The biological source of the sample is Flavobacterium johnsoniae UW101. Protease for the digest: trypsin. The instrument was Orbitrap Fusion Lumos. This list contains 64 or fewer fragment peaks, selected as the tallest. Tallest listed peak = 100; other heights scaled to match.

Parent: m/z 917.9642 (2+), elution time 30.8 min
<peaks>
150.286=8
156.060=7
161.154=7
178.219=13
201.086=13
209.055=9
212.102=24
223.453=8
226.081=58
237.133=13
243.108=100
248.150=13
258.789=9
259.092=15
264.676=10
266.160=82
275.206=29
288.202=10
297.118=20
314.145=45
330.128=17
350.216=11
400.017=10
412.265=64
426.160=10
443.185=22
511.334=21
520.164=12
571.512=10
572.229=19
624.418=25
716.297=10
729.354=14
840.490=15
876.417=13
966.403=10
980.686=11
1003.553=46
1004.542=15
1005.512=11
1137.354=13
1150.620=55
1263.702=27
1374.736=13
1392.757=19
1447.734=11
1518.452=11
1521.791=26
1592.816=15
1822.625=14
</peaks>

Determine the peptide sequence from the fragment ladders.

The 2+ precursor at m/z 917.9642 corresponds to a neutral mass of 1833.914 Da.

The y-ion series, read from the C-terminus, with a start of 19.018 (water plus a proton):
y2 275.206: +256.188 = possibly K + K
y3 412.265: +137.059 = H
y4 511.334: +99.069 = V
y5 624.418: +113.084 = L/I
y7 840.490: +216.072 = a gap (could be D + T, or E + S, in either order)
y8 1003.553: +163.063 = Y
y9 1150.620: +147.067 = F
y10 1263.702: +113.082 = L/I
y11 1392.757: +129.055 = E
y12 1521.791: +129.034 = E
y13 1592.816: +71.025 = A
Remainder from the last y ion to MH+: 242.11 = a gap (could be N + Q, in either order)

Stepping through the b ions from the N-terminus, beginning from a proton (1.007):
b2 243.108: +242.101 = a gap (could be N + Q, in either order)
b3 314.145: +71.037 = A
b4 443.185: +129.040 = E
b5 572.229: +129.044 = E

Reading, N- to C-terminus: [242.101 Da]AEELFY[216.072 Da]LVH[256.188 Da] (unresolved stretches are given as masses). L = Leu or Ile.

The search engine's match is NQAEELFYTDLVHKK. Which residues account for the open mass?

Gap 242.101 -> NQ (242.102)
Gap 216.072 -> TD (216.075)
Gap 256.188 -> KK (256.190)
The peptide's calculated mass is 1833.926 Da.

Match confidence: 99%
Peak identities: int. AE (201.086); b2-NH3+ (226.081); int. VH (237.133); b2+ (243.108); int. EE (259.092); int. HK (266.160); y2+ (275.206); b3-NH3+ (297.118); b3+ (314.145); int. AEE (330.128); int. LVH (350.216); y3+ (412.265); b4-NH3+ (426.160); b4+ (443.185); y4+ (511.334); b5+ (572.229); y5+ (624.418); y7+ (840.490); y8+ (1003.553); y9+ (1150.620); y10+ (1263.702); y11-H2O+ (1374.736); y11+ (1392.757); y12+ (1521.791); y13+ (1592.816)